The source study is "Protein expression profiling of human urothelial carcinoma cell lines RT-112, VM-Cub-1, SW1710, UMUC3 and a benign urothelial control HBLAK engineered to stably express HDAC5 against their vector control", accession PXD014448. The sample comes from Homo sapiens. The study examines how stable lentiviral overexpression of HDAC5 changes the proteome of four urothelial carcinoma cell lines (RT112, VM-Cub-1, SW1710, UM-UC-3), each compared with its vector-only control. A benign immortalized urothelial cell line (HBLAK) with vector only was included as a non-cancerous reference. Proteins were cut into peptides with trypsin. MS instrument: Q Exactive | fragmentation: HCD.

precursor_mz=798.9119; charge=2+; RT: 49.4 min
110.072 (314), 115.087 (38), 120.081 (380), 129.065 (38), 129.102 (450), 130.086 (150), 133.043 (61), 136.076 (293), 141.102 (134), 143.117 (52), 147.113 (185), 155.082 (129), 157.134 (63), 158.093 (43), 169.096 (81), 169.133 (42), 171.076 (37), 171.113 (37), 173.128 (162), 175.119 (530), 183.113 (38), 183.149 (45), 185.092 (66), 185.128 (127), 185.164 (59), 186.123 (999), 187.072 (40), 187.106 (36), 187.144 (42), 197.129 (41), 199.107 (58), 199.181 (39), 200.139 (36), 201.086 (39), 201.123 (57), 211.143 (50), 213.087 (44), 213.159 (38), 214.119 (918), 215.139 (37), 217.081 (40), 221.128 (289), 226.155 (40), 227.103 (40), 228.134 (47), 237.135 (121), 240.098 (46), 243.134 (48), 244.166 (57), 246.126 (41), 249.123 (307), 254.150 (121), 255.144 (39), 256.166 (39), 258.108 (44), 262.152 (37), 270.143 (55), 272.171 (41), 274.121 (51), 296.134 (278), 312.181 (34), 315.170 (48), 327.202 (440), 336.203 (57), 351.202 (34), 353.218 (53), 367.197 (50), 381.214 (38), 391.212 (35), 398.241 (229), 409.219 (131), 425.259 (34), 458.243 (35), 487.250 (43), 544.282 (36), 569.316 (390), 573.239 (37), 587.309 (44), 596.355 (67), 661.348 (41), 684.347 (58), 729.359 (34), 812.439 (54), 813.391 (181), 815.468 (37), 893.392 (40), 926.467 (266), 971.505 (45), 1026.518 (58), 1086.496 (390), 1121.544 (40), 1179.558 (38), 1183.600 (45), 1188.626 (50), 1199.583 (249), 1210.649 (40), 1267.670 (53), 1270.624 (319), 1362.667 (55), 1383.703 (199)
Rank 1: (+57.02)-GVIALC(+57.02)IEDGSIHR - 60%
Measured neutral mass: 1595.809 Da
Fragment ions: 110.072 -> H immonium | 133.043 -> C(cam) immonium | 157.134 -> int. IA-CO | 158.093 -> y1-NH3 | 173.128 -> int. SI-CO | 175.119 -> y1 | 183.113 -> int. SI-H2O | 185.128 -> int. IA | 185.164 -> int. VI-CO | 186.123 -> a2 | 201.123 -> int. SI | 213.159 -> int. VI | 214.119 -> b2 | 215.139 -> int. IE-CO | 243.134 -> int. IE | 246.126 -> int. LC(+57.02)-CO | 274.121 -> int. LC(+57.02) | 312.181 -> y2 | 327.202 -> b3 | 398.241 -> b4 | 425.259 -> y3 | 458.243 -> int. IALC(+57.02) | 569.316 -> y5 | 684.347 -> y6 | 813.391 -> y7 | 926.467 -> y8 | 1086.496 -> y9 | 1199.583 -> y10 | 1270.624 -> y11 | 1383.703 -> y12